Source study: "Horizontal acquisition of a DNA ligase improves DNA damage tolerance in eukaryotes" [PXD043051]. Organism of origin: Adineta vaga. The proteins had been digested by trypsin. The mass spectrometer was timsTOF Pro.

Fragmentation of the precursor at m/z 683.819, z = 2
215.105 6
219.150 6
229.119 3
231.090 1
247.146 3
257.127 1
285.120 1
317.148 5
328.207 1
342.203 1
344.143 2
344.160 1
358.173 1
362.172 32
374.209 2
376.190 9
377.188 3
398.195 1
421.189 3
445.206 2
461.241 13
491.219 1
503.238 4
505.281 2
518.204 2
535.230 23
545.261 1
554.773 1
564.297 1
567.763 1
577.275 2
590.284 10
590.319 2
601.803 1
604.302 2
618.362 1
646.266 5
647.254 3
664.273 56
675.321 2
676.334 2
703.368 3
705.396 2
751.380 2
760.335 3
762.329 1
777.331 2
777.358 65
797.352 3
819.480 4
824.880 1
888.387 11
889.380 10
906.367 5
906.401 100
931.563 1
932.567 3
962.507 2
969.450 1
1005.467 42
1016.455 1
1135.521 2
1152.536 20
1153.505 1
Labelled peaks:
y3: 421.189
y4: 535.230
y5: 664.273
y6: 777.358
y7: 906.401
y8: 1005.467
y8(2+): 503.238
y9: 1152.536
b2: 215.105
b3: 362.172
b4: 461.241
b5: 590.284
b6: 703.368
y4-NH3: 518.204
y5-H2O: 646.266
y6-NH3: 760.335
y7-H2O: 888.387
y7-NH3: 889.380
y9-NH3: 1135.521
y9-H2O(2+): 567.763
b3-H2O: 344.160
int(VF-CO): 219.150
int(VE): 229.119
int(VF): 247.146
int(VEI): 342.203
int(FVE): 376.190
Ranked matches: {"DVFVEIENMDR": "99%"}
Mods: none | Monoisotopic mass: 1365.6235 Da | Matched intensity: 85% | Backbone bonds with an ion: 7 of 10 | Observed mass: 1365.623 Da | Stretches of unproven order: D1-V2, M9-R11